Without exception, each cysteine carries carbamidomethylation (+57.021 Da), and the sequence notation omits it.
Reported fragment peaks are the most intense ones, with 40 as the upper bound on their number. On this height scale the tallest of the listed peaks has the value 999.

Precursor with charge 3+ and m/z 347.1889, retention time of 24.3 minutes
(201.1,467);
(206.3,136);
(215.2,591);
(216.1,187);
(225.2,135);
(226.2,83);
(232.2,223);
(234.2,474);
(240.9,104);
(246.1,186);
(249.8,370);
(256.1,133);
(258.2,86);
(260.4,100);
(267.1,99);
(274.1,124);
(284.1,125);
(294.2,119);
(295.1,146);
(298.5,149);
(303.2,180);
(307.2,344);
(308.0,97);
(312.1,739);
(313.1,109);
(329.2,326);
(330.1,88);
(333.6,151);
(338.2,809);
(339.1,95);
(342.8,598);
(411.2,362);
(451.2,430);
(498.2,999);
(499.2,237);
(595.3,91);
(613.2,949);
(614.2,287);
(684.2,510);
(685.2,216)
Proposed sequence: ELLADSVHR
Probability: 0.99
Other possibilities: none close
Calculated mass: 1038.5458 Da
Precursor mass error: -0.9 ppm
Share of listed intensity explained: 63%
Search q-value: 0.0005
Species: Bacillus subtilis
Order taken from the database: E1-L3, H8-R9
Peak assignments: 312.1 y2+; 411.2 y3+; 206.3 y3++; 498.2 y4+; 249.8 y4++; 613.2 y5+; 307.2 y5++; 684.2 y6+; 342.8 y6++; 295.1 y2-NH3+; 595.3 y5-H2O+; 338.2 b3-H2O+; 215.2 a2+; 499.2 y4+ isotope; 614.2 y5+ isotope; 685.2 y6+ isotope

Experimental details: Species of origin: Bacillus subtilis subsp. subtilis NCIB 3610 = ATCC 6051 = DSM 10. Sample conditions: strain: NCIB 3610; material: pellicle biofilm cells; time: 32 h. Enzymatic digestion was performed using trypsin. How were the ions fragmented? By HCD. The fragment scans are low resolution (about ±0.5 m/z).